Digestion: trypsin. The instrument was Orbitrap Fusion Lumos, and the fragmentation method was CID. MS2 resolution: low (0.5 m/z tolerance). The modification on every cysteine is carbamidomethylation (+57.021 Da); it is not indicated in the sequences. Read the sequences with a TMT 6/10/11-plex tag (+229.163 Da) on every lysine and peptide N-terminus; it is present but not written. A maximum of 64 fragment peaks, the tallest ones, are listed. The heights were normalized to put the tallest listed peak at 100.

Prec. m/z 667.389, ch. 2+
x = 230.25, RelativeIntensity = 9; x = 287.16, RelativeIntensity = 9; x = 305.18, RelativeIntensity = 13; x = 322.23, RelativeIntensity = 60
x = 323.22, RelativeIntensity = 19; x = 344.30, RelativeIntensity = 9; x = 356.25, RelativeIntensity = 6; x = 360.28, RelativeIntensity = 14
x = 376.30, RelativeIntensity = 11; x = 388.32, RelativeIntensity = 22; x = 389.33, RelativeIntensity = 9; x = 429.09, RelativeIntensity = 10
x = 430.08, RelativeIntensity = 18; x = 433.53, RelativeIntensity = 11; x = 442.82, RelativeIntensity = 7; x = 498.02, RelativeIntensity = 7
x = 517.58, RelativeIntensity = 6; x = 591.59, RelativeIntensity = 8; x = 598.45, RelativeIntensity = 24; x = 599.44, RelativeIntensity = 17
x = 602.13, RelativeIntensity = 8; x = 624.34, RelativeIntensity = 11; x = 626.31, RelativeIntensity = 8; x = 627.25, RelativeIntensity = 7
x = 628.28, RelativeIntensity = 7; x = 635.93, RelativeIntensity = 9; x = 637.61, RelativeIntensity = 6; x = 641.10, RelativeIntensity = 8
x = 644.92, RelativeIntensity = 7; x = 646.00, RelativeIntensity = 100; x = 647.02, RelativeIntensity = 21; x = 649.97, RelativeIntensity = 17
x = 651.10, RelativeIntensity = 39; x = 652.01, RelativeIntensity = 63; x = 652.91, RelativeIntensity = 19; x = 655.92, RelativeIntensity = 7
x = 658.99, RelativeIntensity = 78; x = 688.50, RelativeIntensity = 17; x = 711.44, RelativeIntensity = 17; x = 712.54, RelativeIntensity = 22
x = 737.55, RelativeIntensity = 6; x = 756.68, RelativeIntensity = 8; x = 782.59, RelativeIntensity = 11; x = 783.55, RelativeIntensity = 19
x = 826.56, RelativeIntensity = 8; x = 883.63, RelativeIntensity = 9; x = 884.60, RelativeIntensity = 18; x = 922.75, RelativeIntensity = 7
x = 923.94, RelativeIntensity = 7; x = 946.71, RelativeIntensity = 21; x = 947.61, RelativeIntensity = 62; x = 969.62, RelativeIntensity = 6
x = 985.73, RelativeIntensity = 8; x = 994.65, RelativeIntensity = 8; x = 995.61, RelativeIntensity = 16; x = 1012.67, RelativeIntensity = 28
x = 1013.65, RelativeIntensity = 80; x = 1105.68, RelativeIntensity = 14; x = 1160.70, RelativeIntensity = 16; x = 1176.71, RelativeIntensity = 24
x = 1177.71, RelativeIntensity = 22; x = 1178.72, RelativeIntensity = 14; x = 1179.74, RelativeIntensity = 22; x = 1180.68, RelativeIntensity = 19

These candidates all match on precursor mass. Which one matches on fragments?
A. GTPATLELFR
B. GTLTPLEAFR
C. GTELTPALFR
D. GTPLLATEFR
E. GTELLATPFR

Candidate D. Count the b and y ions that match: 6 for A, 6 for B, 6 for C, 9 for D and 7 for E.

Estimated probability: 99%
Fragment matches: 287.16 b(1); 305.18 y(2)-17; 322.23 y(2); 360.28 a(2); 388.32 b(2); 598.45 b(4); 711.44 b(5); 782.59 b(6); 883.63 b(7); 946.71 y(8); 994.65 b(8)-18; 1012.67 b(8)